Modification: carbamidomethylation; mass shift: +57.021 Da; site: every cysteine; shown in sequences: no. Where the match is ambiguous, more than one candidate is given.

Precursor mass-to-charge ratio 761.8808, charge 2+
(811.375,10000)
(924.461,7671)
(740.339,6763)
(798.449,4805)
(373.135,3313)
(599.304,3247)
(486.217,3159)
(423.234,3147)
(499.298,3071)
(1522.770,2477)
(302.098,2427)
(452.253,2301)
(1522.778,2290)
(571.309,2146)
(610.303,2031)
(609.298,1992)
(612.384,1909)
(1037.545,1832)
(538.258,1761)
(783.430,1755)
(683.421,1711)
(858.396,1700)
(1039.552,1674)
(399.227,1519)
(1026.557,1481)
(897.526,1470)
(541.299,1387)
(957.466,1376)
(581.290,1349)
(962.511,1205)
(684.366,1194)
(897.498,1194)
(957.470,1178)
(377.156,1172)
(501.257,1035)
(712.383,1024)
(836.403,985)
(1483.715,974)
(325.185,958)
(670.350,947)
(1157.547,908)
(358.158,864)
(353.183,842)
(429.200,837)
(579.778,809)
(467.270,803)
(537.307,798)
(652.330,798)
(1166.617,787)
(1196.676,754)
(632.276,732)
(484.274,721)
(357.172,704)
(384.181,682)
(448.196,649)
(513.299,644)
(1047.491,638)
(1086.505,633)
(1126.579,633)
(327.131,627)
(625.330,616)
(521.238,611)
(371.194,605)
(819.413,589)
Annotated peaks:
423.23  y3 +TFR
538.26  y4 +D
609.30  y5 +A
740.34  y6 +M
811.38  y7 +A
924.46  y8 +L
1037.55  y9 +L
358.16  b3 +LDE
486.22  b5 +GA
599.30  b6 +L
712.38  b7 +L
783.43  b8 +A
521.24  y4-NH3
581.29  b6-H2O
571.31  a6
302.10  internal-DEG
371.19  internal-EGAL
373.14  internal-DEGA
ID: LDEGALLAMADTFR [0.50]; alternatively IDEGALLAMADTFR [0.50]
Precursor neutral mass: 1521.747 Da

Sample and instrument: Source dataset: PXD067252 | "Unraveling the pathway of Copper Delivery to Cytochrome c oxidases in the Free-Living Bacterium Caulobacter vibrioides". Sample source (organism): Caulobacter vibrioides NA1000. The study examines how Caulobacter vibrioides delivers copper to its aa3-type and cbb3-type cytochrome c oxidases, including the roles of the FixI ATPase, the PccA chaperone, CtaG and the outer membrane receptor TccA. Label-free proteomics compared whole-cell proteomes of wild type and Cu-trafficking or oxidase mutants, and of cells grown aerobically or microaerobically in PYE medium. Sample details: strain: NA1000; material: whole cells. Peptides were generated by digestion with trypsin. The spectra were recorded on timsTOF Pro.